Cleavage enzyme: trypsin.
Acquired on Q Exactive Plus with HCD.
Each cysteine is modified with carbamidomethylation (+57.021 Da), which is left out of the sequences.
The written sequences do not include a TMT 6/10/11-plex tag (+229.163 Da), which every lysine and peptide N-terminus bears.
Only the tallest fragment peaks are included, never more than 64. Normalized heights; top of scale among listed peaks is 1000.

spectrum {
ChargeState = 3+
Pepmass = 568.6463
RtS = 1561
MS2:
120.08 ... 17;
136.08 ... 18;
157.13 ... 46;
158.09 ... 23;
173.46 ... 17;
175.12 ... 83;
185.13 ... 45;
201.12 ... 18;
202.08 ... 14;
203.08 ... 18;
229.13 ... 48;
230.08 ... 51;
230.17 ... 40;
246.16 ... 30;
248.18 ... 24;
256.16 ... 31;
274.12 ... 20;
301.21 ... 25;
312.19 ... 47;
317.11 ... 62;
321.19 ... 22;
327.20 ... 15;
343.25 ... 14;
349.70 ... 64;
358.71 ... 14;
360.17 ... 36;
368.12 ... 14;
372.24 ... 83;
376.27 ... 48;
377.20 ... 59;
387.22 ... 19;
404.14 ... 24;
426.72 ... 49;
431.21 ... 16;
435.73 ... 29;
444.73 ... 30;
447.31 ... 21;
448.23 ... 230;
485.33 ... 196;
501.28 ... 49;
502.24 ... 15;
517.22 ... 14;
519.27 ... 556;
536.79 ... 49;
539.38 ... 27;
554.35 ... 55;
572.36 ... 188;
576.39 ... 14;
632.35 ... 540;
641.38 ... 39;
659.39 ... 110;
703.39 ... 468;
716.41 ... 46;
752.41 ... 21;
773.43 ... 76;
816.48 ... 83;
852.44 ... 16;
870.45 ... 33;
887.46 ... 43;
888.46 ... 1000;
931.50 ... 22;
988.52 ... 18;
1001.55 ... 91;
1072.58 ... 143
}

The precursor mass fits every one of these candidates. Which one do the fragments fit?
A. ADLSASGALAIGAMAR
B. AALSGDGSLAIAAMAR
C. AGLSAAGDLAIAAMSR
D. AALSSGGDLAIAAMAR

Candidate D, AALSSGGDLAIAAMAR. b and y ions that find a matching peak: 5 for A, 15 for B, 2 for C and 20 for D.

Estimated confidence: 99%
Ion assignments:
175.12 y1 +R
246.16 y2 +A
377.20 y3 +M
448.23 y4 +A
519.27 y5 +A
632.35 y6 +I
703.39 y7 +A
816.48 y8 +L
931.50 y9 +D
988.52 y10 +G
301.21 b1 +A
372.24 b2 +A
485.33 b3 +L
572.36 b4 +S
659.39 b5 +S
716.41 b6 +G
773.43 b7 +G
888.46 b8 +D
1001.55 b9 +L
1072.58 b10 +A
158.09 y1-NH3
229.13 y2-NH3
360.17 y3-NH3
431.21 y4-NH3
502.24 y5-NH3
554.35 b4-H2O
641.38 b5-H2O
870.45 b8-H2O
157.13 internal AL-CO
185.13 internal AL
201.12 internal LS
202.08 internal SGG
203.08 internal AM
230.08 internal GGD
256.16 internal AIA
274.12 internal AAM
317.11 internal SGGD
327.20 internal AIAA
230.17 cleaved tag